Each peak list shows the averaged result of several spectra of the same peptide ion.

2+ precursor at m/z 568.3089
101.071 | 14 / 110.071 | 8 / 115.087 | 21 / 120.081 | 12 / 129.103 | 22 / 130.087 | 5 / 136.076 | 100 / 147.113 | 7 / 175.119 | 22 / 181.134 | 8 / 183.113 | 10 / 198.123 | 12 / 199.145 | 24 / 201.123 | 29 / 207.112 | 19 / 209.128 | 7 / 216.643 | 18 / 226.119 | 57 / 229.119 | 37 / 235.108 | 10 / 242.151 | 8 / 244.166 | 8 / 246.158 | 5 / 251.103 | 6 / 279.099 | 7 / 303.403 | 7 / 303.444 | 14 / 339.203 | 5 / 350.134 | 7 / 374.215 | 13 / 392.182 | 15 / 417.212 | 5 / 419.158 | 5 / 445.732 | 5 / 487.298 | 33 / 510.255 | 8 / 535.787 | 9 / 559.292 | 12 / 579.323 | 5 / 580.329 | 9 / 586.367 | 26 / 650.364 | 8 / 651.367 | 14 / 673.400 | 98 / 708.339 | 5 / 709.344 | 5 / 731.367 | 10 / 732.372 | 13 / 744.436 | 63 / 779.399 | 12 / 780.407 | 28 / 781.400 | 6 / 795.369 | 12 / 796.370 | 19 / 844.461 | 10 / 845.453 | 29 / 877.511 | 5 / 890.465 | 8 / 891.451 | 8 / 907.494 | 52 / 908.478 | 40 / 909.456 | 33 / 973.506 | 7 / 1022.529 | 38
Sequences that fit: {"IDYASVLQAR": "99%"}
Mods: none
Theoretical neutral mass: 1134.6033 Da
Matched intensity: 52%
Backbone bonds with an ion: 9 of 9
Peak identities: 101.071 -> Q immonium, 136.076 -> Y immonium, 175.119 -> y1, 201.123 -> a2, 207.112 -> YA-28 internal, 229.119 -> b2, 235.108 -> YA internal, 242.151 -> LQ internal, 246.158 -> y2, 251.103 -> DY-28 internal, 279.099 -> DY internal, 350.134 -> DYA internal, 374.215 -> y3, 392.182 -> b3, 487.298 -> y4, 586.367 -> y5, 673.400 -> y6, 744.436 -> y7, 890.465 -> b8, 907.494 -> y8, 1022.529 -> y9

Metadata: Sample species: Escherichia coli. Fragmentation method: HCD.